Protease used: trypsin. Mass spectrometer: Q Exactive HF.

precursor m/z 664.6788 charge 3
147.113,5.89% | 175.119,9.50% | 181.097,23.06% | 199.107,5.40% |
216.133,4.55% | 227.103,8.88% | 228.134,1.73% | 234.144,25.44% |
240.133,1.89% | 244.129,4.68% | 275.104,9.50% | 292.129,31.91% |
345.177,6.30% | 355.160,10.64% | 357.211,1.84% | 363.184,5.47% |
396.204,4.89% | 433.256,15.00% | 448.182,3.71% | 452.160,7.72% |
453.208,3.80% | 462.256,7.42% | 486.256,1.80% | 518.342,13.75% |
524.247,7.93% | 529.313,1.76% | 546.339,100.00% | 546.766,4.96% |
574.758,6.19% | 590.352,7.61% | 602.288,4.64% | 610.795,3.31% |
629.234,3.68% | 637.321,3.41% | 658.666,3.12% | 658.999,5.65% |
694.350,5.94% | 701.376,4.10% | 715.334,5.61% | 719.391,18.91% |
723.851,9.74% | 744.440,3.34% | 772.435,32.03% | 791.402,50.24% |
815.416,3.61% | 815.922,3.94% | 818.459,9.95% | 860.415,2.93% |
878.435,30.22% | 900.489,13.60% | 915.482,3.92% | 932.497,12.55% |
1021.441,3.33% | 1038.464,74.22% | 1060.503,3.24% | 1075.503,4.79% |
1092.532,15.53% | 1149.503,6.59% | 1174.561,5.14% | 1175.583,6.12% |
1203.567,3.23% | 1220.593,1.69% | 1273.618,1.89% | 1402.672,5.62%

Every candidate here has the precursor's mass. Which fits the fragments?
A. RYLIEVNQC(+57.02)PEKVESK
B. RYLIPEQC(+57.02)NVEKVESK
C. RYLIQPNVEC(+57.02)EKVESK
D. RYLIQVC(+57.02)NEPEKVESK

B; RYLIPEQC(+57.02)NVEKVESK. Counting the matched b and y ions gives 13 for A, 22 for B, 13 for C and 13 for D.

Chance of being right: 99%
Ion assignments:
ion	m/z
y1 +K	147.113
y2 +S	234.144
y3 +E	363.184
y4 +V	462.256
y5 +K	590.352
y6 +E	719.391
y7 +V	818.459
y8 +N	932.497
y9 +C(+57.02)	1092.532
y9^2+	546.766
y10 +Q	1220.593
y10^2+	610.795
y12^2+ +PE	723.851
b3 +RYL	433.256
b4 +I	546.339
b6 +PE	772.435
b7 +Q	900.489
b9 +C(+57.02)N	1174.561
b10 +V	1273.618
b10^2+	637.321
b11 +E	1402.672
b13^2+ +KV	815.416
y2-H2O	216.133
y3-H2O	345.177
y6-H2O	701.376
y8-NH3	915.482
y9-NH3	1075.503
y10-NH3	1203.567
y10-NH3^2+	602.288
y12-NH3^2+	715.334
b4-NH3	529.313
a4	518.342
a6	744.440
precursor-H2O^3+	658.666
precursor-NH3^3+	658.999
int. PE-CO	199.107
int. PE	227.103
int. PEQ	355.160
int. VEK	357.211
int. EKVE	486.256
int. PEQC(+57.02)N	629.234
b13^2+ iso1	815.922